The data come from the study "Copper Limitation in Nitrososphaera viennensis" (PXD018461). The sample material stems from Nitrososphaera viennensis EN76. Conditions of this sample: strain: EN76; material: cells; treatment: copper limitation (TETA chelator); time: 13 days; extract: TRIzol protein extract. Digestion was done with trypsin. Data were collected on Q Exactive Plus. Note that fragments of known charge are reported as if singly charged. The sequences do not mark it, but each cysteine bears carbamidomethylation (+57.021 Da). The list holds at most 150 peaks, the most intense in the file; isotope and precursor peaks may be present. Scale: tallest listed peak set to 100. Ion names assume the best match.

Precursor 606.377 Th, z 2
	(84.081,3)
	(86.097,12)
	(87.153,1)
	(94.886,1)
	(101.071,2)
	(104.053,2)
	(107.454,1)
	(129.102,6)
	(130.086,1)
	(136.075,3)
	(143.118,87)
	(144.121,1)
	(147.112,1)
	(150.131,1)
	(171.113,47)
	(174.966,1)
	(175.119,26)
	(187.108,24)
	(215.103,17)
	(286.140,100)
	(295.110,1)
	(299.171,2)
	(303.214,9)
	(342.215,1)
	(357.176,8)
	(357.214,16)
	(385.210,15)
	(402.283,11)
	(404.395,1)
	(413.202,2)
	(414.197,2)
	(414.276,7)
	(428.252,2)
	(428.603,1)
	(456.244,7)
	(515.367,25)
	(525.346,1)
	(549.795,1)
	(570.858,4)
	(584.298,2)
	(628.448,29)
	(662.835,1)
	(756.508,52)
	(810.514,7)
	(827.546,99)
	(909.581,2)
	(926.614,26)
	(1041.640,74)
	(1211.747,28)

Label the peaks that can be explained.
y1+ +R 175.119, y2+ +K 303.214, y3+ +V 402.283, y4+ +I 515.367, y5+ +I 628.448, y6+ +Q 756.508, y7+ +A 827.546, y7++ 414.276, y8+ +V 926.614, y9+ +D 1041.640, y10++ +V 570.858, b2+ +AV 171.113, b3+ +D 286.140, b4+ +V 385.210, b5+ +A 456.244, b6+ +Q 584.298, y7-NH3+ 810.514, y8-NH3+ 909.581, a2+ 143.118, a4+ 357.214, a5+ 428.252, p+ 1211.747, int. VD-CO 187.108, int. VD 215.103, int. VAQ 299.171, int. DVAQ 414.197, immonium K-NH3 84.081, immonium L/I 86.097, immonium Q 101.071, a2+ isotope 144.121

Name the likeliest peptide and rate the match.
1. AVDVAQIIVKR (confidence 0.99)

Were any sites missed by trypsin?
Missed after K10; count 1.

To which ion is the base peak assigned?
m/z 286.140 is b3+: the first 3 residues (AVD), charge 1+.

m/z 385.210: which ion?
m/z 385.210 corresponds to b4+, i.e. the first 4 residues (AVDV), charge 1+.